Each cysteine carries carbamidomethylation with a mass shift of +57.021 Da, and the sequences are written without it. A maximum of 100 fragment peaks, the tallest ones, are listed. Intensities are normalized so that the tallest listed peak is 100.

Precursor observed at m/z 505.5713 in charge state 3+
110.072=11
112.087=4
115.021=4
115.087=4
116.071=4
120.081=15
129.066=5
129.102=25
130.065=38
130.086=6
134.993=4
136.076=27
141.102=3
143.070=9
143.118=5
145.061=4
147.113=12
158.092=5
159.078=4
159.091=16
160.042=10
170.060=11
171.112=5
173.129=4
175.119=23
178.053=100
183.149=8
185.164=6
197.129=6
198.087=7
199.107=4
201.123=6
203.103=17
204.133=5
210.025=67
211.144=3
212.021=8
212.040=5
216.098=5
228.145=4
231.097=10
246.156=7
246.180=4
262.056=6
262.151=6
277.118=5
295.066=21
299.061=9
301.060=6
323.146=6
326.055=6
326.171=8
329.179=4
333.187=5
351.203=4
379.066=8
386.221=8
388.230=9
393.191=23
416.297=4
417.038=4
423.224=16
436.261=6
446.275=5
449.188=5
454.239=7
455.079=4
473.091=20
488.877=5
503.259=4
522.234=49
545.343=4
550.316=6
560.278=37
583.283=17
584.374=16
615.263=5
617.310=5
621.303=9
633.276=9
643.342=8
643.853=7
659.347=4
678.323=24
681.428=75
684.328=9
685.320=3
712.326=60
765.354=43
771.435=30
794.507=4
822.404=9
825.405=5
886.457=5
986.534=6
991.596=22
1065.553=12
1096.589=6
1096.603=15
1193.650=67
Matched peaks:
y4: 522.23
y7: 765.35
y6: 678.32
y3: 393.19
y1: 175.12
y5: 621.30
b6-H2O: 633.28
y2: 262.15
b2: 171.11
a2: 143.12
b4: 449.19
y1-NH3: 158.09
imm. R-NH3: 112.09
Best candidate: LGMM[+15.9949]TTVSGVEMSR (prob. 0.65); LGM[+15.9949]MTTVSGVEMSR (prob. 0.30)

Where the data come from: The digesting enzyme was trypsin. What were the spectra measured on? Q Exactive Plus.